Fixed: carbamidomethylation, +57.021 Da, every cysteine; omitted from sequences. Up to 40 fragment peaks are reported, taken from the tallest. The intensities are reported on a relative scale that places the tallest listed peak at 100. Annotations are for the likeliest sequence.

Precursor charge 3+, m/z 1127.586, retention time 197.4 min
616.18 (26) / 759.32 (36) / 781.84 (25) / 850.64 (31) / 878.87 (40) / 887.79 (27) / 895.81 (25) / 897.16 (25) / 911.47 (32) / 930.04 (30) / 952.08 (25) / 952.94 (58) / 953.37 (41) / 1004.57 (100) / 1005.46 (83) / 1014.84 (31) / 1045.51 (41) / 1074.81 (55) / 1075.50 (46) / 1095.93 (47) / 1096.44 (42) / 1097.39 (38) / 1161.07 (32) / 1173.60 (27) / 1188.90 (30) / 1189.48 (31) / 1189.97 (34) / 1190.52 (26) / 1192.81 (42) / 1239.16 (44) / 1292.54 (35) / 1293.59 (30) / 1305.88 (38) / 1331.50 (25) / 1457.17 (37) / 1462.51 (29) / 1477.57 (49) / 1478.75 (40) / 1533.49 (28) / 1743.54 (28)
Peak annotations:
m/z 1004.57: y9
m/z 1477.57: y13
m/z 1173.60: b10
m/z 895.81: b16^2
m/z 952.94: b17^2 +I
m/z 1045.51: b18^2 +W
m/z 1095.93: b19^2 +T
m/z 1189.48: b21^2 +GE
m/z 887.79: b24^3 or b16-NH3^2
m/z 1478.75: y13 isotope
Match: IDIKPSREYASTIMNAIWTGEPSVIYGNVR 60%
Observed mass: 3379.736 Da

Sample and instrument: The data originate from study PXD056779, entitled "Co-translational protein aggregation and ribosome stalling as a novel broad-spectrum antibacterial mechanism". Biological source: Escherichia coli. Recorded for this sample: material: cells. The digesting enzyme was trypsin. MS instrument: LTQ Orbitrap Elite. The fragment scans are low resolution (about ±0.5 m/z).